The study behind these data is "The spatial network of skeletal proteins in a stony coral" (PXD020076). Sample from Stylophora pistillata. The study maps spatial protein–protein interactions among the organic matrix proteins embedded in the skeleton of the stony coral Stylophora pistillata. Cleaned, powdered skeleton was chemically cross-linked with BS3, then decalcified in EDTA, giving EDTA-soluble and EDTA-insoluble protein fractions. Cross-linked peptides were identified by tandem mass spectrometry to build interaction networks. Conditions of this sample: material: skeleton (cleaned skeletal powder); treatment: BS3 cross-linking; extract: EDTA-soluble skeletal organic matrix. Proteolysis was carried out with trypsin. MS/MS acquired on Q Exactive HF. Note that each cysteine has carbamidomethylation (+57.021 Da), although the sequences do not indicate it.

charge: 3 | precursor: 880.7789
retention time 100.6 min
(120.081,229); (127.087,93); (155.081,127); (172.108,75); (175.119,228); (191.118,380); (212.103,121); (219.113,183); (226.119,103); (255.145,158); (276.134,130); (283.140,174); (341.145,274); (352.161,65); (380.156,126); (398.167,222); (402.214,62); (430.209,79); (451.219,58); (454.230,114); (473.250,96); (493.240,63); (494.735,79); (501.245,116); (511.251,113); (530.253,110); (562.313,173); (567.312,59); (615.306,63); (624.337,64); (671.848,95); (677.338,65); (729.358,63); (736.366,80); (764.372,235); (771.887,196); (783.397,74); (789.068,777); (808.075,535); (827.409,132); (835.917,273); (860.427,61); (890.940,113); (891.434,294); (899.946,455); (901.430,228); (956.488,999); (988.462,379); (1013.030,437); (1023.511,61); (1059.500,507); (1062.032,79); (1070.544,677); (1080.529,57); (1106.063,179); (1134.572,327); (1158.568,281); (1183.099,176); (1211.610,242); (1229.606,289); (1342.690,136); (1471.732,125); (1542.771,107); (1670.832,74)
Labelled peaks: 175.119: y1 | 562.313: y4 | 677.338: y5 | 764.372: y6 | 901.430: y7 | 451.219: y7(2+) | 988.462: y8 | 494.735: y8(2+) | 1059.500: y9 | 530.253: y9(2+) | 1158.568: y10 | 1229.606: y11 | 615.306: y11(2+) | 1342.690: y12 | 671.848: y12(2+) | 1471.732: y13 | 736.366: y13(2+) | 1542.771: y14 | 771.887: y14(2+) | 1670.832: y15 | 835.917: y15(2+) | 899.946: y16(2+) | 956.488: y17(2+) | 1013.030: y18(2+) | 1070.544: y19(2+) | 1106.063: y20(2+) | 1134.572: y21(2+) | 1183.099: y22(2+) | 789.068: y22(3+) | 1211.610: y23(2+) | 808.075: y23(3+) | 219.113: b2 | 276.134: b3 | 430.209: b5 | 501.245: b6 | 729.358: b8 | 827.409: y15-17(2+) | 890.940: y16-18(2+) | 891.434: y16-17(2+) | 1062.032: y19-17(2+) | 191.118: a2 | 402.214: a5 | 473.250: a6 | 127.087: int GP-28 | 155.081: int GP | 212.103: int GPG | 226.119: int PGA | 283.140: int GPGA | 341.145: int PGAD | 454.230: int PGADI | 567.312: int PGADIL | 120.081: Imm-F
Sequences that fit:
* AFGPGADILQQAELAVASHSDCVKR (confidence 0.99)
Modifications: only the fixed ones | Elemental formula: C113H182N34O37S | Calculated mass: 2639.3126 Da | Explained intensity: 91% | Cleavages seen: 21 of 24 | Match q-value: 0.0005 | Source protein: Transmembrane protease serine 9 (TMPRSS9, A0A2B4SA38) | Protein positions: 729-753